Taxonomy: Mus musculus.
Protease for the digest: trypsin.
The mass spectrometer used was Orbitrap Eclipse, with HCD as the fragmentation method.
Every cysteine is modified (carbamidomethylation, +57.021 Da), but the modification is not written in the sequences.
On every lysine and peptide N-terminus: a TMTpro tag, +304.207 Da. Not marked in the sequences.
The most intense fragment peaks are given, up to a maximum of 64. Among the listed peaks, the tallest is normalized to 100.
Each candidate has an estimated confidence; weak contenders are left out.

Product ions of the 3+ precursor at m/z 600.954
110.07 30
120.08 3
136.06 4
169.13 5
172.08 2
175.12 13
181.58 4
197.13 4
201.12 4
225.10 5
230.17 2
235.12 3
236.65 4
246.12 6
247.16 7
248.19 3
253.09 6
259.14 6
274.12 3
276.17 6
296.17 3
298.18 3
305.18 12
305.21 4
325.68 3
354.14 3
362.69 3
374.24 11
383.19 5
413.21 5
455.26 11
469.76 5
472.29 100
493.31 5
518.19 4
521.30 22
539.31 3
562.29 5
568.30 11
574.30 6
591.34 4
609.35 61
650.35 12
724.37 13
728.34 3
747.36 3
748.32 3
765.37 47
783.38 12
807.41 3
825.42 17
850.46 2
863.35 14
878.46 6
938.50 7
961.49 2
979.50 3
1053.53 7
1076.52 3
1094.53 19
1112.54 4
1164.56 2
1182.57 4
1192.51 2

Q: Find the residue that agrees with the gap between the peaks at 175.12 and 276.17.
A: Subtraction gives 101.05, which matches the residue mass of threonine (T) (101.05).

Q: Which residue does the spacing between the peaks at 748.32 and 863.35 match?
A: Gap of 115.03 observed, consistent with residue mass 115.03 for aspartate (D).

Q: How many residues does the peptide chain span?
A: 12 residues in total.

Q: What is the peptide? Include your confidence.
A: S(ph)FEDLTDHPVTR (99%)

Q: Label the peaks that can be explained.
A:
y4+: 472.29
y5+: 609.35
b4-H3PO4+: 765.37
immonium H: 110.07
b2-H3PO4+: 521.30
b7-H3PO4+: 1094.53
y7+: 825.42
b4+: 863.35
y6+: 724.37
y1+: 175.12
y5++: 305.18
b3-H3PO4+: 650.35
y4-NH3+: 455.26
parent-H3PO4+++: 568.30
y9+: 1053.53
y8+: 938.50
y2-NH3+: 259.14
y2+: 276.17
b5-H3PO4+: 878.46
int DH: 253.09
y8++: 469.76
int DH-CO: 225.10
y7++: 413.21
int PV-CO: 169.13
int VT: 201.12
cleaved tag: 305.21
y5-H2O+: 591.34
y4++: 236.65
y10+: 1182.57
int PV: 197.13
int HP: 235.12
immonium F: 120.08
int PVT: 298.18
y6++: 362.69
int TDH: 354.14
b3+: 748.32
b6-H3PO4+: 979.50
y5-H2O++: 296.17
y7-H2O+: 807.41
y10-H2O+: 1164.56
b7+: 1192.51

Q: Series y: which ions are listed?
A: y1, y2, y4, y5, y6, y7, y8, y9 and y10.